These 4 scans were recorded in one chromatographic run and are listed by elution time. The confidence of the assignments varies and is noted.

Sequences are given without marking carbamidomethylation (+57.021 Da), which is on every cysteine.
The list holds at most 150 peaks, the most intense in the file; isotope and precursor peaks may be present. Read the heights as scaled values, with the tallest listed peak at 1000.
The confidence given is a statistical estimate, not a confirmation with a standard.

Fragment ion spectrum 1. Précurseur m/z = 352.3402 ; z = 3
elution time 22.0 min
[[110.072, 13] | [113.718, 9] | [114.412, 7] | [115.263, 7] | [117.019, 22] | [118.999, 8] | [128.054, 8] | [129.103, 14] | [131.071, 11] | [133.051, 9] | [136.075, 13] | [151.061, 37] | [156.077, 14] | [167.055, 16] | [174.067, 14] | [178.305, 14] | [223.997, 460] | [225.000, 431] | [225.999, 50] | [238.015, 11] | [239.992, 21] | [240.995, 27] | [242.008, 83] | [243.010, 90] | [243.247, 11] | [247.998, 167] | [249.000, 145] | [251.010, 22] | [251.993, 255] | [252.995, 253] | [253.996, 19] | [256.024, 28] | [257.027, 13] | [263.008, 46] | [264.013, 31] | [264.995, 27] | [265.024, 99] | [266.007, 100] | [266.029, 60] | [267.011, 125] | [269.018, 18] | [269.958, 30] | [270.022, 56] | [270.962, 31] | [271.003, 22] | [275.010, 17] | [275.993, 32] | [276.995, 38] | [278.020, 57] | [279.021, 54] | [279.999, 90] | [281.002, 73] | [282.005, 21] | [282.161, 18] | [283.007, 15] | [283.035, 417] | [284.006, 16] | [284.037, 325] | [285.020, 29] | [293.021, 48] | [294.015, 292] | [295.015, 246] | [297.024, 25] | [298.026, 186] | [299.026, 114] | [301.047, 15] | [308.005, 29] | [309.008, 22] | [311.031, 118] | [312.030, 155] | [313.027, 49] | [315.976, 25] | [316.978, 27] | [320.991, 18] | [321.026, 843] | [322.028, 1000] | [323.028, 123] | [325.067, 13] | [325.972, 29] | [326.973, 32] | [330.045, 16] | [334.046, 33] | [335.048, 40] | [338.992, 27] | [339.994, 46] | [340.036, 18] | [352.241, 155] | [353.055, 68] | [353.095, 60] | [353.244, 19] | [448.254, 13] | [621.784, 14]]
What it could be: no reliable match

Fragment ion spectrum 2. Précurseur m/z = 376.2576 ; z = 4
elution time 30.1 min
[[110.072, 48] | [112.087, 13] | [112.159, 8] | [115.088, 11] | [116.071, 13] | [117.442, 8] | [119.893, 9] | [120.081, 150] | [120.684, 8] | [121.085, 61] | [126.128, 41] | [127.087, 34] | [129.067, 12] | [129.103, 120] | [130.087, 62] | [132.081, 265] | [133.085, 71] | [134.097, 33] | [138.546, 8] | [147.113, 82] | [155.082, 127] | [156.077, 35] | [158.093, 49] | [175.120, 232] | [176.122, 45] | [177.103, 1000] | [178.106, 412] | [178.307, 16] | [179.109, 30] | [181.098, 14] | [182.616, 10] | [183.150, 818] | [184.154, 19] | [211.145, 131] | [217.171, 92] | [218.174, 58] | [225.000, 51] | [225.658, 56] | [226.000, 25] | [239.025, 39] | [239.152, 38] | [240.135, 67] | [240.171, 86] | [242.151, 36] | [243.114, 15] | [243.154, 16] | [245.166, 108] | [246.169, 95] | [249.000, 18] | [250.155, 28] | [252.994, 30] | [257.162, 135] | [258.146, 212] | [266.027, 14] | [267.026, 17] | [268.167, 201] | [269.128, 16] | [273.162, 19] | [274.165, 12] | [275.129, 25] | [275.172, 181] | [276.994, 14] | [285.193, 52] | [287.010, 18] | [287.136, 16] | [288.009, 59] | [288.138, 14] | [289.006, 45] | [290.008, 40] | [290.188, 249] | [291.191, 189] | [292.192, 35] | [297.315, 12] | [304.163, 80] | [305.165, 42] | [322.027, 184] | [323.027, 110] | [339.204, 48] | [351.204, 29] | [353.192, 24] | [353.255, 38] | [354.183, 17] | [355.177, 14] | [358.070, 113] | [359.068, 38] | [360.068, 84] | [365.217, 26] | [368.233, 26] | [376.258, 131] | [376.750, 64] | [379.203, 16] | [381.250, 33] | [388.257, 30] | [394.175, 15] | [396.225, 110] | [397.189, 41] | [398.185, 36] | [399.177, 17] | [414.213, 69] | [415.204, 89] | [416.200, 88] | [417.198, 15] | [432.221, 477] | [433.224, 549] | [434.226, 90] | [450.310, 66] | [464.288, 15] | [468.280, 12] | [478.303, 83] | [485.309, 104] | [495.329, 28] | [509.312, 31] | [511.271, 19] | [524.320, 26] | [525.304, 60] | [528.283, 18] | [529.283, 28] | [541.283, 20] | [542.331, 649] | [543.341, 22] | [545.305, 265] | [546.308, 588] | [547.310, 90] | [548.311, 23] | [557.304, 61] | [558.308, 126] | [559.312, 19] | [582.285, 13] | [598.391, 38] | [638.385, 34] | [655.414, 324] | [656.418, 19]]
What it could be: unidentified

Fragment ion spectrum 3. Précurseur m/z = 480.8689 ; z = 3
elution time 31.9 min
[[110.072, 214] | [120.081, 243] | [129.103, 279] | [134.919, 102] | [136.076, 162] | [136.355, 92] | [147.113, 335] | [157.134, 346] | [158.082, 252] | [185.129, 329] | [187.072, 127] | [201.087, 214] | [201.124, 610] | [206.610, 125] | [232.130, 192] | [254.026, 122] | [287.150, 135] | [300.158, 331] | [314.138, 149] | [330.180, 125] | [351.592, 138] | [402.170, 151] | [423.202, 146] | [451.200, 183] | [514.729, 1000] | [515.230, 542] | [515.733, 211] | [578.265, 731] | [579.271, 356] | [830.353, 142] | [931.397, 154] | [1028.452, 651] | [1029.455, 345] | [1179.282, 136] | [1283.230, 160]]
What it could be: not identified

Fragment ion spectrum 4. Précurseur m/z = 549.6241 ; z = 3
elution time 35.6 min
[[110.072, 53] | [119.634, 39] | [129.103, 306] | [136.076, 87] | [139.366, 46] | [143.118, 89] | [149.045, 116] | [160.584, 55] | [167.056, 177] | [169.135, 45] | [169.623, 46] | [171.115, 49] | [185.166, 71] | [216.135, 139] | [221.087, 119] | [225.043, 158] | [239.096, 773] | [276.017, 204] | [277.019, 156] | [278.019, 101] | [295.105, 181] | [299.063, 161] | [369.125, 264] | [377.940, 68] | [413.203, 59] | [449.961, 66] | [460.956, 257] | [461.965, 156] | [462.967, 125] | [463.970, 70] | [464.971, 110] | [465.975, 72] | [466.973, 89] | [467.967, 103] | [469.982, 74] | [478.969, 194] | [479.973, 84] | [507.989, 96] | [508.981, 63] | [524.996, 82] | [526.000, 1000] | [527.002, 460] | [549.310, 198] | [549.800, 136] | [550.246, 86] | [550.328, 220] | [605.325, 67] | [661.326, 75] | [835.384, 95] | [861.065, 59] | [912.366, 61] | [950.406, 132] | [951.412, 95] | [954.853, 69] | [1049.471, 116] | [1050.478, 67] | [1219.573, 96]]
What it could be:
* SKLVGIVDDDGGKESK, very likely
Modified residues: none | Residues whose order the peaks leave open: S1-K2, L3-V4, G5-I6, G11-K16
Assignments:
129.103,y1-H2O
216.135,b2
605.325,y6
835.384,y8
950.406,y9
951.412,y9 13C
1049.471,y10
1050.478,y10 13C
1219.573,y12

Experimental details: Sample organism: Arabidopsis thaliana. The study asks how blue light intensity reaches the Arabidopsis circadian clock, showing that CRY2 binds the clock protein PRR9 and limits its phosphorylation. Immunoprecipitation-mass spectrometry of PRR9-GFP from blue-light-exposed transgenic seedlings, in biological replicates, was used to map in vivo PRR9 phosphorylation sites. Two-week-old PRR9:PRR9-GFP seedlings, 5 h blue light; GFP-Trap immunoprecipitation, on-bead trypsin digestion; 20 cm EASY-Spray C18 nanoLC, 75 min gradient; Orbitrap Fusion Lumos DDA with HCD; Proteome Discoverer 2.4 with phosphorylation as variable modification. The sample: genotype: PRR9:PRR9-GFP transgenic; material: seedlings; treatment: blue light 40 µmol m-2 s-1; time: 5 h blue light from ZT0 (ZT5); medium: MS medium with 3% sucrose; extract: GFP-Trap immunoprecipitation of PRR9-GFP, on-bead trypsin digest. The digestion used trypsin. MS/MS on Orbitrap Fusion Lumos, fragmentation by HCD.